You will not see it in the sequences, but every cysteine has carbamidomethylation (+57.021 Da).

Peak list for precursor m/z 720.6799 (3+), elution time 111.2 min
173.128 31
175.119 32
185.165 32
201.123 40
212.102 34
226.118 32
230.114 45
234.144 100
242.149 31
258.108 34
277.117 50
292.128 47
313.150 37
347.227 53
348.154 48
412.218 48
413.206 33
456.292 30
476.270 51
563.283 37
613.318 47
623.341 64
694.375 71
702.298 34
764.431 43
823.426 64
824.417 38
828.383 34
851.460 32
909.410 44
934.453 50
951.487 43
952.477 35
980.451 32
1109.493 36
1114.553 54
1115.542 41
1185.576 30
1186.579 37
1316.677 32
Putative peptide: QTTVSNSQQAYQEAFEISK via the M+1 peak
Est. probability: 0.90
Modified residues: none
Formula: C92H143N25O35
Explained intensity: 64%
Measured neutral mass: 2159.018 Da (M+1 peak)
Annotation: 234.144 = y2; 694.375 = y6; 823.426 = y7; 623.341 = y5; 1114.553 = y9; 347.227 = y3; 476.270 = y4; 934.453 = y8-NH3; 277.117 = internal FE; 412.218 = y7^2; 348.154 = internal EAF; 292.128 = internal YQ; 230.114 = b2; 951.487 = y8; 201.123 = internal TV; 1186.579 = y10 13C; 313.150 = b3-H2O; 212.102 = b2-H2O; 828.383 = b8-H2O; 258.108 = internal QE; 413.206 = b4-NH3; 173.128 = internal TV-CO; 1185.576 = y10

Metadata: Taxonomy: Homo sapiens. Experimental condition: material: colon mucosa biopsy; clinical group: rheumatoid arthritis, gastrointestinal healthy; method: label-free LC-MS/MS, Q Exactive Plus, positive DDA. Protein cleavage by trypsin. Fragmentation = HCD.